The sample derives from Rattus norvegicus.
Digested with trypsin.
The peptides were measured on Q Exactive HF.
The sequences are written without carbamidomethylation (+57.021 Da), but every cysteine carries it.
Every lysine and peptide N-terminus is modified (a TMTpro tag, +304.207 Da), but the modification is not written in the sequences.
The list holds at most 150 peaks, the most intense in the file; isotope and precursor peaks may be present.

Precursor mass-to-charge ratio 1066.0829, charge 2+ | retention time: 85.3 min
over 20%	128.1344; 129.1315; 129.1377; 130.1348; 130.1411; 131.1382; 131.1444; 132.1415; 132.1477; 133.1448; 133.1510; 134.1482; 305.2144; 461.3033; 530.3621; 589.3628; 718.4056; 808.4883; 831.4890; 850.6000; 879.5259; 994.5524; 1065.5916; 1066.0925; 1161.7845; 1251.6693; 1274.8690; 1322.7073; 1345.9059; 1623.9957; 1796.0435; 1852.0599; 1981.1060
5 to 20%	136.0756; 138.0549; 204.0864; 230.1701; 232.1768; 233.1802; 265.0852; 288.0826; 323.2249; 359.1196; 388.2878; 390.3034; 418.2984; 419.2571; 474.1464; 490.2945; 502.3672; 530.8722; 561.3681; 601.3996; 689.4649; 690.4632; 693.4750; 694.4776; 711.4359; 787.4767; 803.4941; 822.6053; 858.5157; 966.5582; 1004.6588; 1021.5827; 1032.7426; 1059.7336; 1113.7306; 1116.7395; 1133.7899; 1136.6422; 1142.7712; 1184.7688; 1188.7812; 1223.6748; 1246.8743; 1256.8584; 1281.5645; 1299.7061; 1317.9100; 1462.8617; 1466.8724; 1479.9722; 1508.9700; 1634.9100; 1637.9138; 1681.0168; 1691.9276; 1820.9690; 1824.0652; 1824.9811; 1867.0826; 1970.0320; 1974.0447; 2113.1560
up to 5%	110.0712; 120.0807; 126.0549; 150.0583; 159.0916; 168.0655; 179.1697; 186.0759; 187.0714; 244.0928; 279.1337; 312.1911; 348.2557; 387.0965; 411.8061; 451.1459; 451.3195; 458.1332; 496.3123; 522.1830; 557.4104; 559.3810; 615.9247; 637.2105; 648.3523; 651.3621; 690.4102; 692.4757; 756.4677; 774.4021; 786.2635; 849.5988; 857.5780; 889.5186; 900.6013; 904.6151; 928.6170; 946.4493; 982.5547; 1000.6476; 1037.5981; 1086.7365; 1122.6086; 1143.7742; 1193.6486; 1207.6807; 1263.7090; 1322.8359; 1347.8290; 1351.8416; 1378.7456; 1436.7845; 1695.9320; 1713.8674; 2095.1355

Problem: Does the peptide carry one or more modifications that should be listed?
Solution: No, there is none to report.

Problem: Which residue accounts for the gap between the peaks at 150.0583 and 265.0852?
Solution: Measured gap 115.0269 versus residue mass 115.0269: a match to aspartate (D).

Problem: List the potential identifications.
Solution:
1) LKPLTLAYDGDADM (high, 99%)

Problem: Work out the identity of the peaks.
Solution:
* 128.13 = tag reporter
* 129.13 = tag reporter
* 129.14 = tag reporter
* 130.13 = tag reporter
* 130.14 = tag reporter
* 131.14 = tag reporter
* 131.14 = tag reporter
* 132.14 = tag reporter
* 132.15 = tag reporter
* 133.14 = tag reporter
* 133.15 = tag reporter
* 134.15 = tag reporter
* 136.08 = Y immonium
* 150.06 = y1
* 244.09 = internal GDA
* 265.09 = y2
* 288.08 = internal DGD
* 305.21 = intact tag
* 312.19 = internal PLT
* 359.12 = internal DGDA
* 390.30 = a1
* 418.30 = b1
* 451.15 = y4
* 496.31 = internal PLTLA
* 786.26 = y7
* 803.49 = b9-H2O^2+
* 822.61 = a2
* 850.60 = b2
* 889.52 = b11-H2O^2+
* 982.55 = b13-H2O^2+
* 1133.79 = a5
* 1161.78 = b5
* 1246.87 = a6
* 1256.86 = b6-H2O
* 1274.87 = b6
* 1281.56 = y12
* 1317.91 = a7
* 1345.91 = b7
* 1508.97 = b8
* 1624.00 = b9
* 1681.02 = b10
* 1713.87 = y13
* 1796.04 = b11
* 1867.08 = b12

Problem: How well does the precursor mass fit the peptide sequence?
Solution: Calculated m/z: 1066.0837; error: -0.7 ppm.

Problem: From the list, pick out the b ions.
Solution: b1, b2, b5, b6, b7, b8, b9, b10, b11 and b12.